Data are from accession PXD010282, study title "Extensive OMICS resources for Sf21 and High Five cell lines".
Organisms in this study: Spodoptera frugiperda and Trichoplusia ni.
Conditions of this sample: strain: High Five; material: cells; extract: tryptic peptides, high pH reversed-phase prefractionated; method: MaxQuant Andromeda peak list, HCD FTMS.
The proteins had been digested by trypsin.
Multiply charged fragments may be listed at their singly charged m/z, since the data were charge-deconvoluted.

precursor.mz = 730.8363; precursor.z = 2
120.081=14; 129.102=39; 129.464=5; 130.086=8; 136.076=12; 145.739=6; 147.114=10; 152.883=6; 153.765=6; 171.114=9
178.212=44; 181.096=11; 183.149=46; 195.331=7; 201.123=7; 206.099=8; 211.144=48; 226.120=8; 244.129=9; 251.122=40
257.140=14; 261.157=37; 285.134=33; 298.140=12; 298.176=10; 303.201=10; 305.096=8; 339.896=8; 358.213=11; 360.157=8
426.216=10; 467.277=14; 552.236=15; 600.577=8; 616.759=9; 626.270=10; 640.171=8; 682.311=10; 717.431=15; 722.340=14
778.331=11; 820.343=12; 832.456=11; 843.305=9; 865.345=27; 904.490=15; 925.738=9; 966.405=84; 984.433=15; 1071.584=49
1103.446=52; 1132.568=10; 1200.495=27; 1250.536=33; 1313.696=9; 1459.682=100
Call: PLFHTSGEDSENK, confident, 99%
Modifications: none
Calculated mass: 1459.6579 Da
Matched intensity: 51%
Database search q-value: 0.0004
Species: Trichoplusia ni
Precursor neutral mass: 1459.658 Da
Cleavage: one end was not made by the enzyme
Stretches of unproven order: G7-D9, S10-E11
Interpreted peaks: 966.405 [y9] | 1103.446 [y10] | 211.144 [b2] | 183.149 [a2] | 129.102 [y1-H2O] | 261.157 [y2] | 1250.536 [y11] | 285.134 [FH internal] | 1200.495 [b11] | 865.345 [y8] | 552.236 [y10²⁺] | 984.433 [b9] | 257.140 [FH-CO internal] | 120.081 [F immonium] | 778.331 [y7] | 358.213 [b3] | 682.311 [y12²⁺] | 147.114 [y1] | 616.759 [y11-H2O²⁺] | 244.129 [y2-NH3] | 130.086 [y1-NH3]